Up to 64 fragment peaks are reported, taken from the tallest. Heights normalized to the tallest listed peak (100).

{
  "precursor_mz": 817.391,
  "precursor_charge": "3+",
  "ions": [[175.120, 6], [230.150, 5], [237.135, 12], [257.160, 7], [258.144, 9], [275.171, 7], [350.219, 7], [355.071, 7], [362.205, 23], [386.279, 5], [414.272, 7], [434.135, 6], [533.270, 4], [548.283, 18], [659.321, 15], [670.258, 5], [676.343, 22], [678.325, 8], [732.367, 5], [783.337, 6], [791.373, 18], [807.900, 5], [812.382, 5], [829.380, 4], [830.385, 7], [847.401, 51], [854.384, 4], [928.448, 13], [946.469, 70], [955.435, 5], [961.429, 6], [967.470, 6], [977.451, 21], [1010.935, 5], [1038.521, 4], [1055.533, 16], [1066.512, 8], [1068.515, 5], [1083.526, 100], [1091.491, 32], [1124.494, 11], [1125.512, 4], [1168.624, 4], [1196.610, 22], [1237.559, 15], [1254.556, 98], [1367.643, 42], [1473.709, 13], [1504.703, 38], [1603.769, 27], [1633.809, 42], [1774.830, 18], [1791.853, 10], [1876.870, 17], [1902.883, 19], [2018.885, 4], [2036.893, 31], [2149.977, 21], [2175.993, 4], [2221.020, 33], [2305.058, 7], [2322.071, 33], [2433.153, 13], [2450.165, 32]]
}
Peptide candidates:
- KTAIC(+57.02)GTDVHIYNWDQWSQK (confidence 99%)
Formula: C109H160N30O33S; Monoisotopic mass: 2449.1485 Da; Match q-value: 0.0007; Protein match: L-threonine 3-dehydrogenase (tdh, A0A157GTI6); Location: 34-53; Organism: Enterobacter cloacae; Observed mass: 2449.151 Da
Fragment matches:
230.150: b2
237.135: int(VH)
257.160: y2-H2O
258.144: y2-NH3
275.171: y2
350.219: int(VHI)
362.205: y3
386.279: a4
414.272: b4
434.135: int(C(+57.02)GTD)
548.283: y4
659.321: y5-NH3
676.343: y5
732.367: b7
791.373: y6
829.380: b8-H2O
847.401: b8
946.469: b9
977.451: y7
1055.533: a10
1083.526: b10
1091.491: y8
1168.624: a11
1196.610: b11
1254.556: y9
1367.643: y10
1473.709: b13
1504.703: y11
1603.769: y12
1774.830: b15
1876.870: y15
1902.883: b16
2018.885: y16-H2O
2036.893: y16
2149.977: y17
2175.993: b18
2221.020: y18
2305.058: y19-NH3
2322.071: y19
2450.165: parent

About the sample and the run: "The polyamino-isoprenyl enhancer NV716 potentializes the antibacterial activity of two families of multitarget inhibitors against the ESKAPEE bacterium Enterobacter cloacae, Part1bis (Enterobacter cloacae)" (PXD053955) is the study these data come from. Organism: Enterobacter cloacae. The sample: strain: ATCC 23355; material: cell lysate; extract: streptavidin enrichment of click-labelled proteins. Digestion was done with trypsin. The measurements were made on Q Exactive Plus. Multiply charged fragments may be listed at their singly charged m/z, since the data were charge-deconvoluted.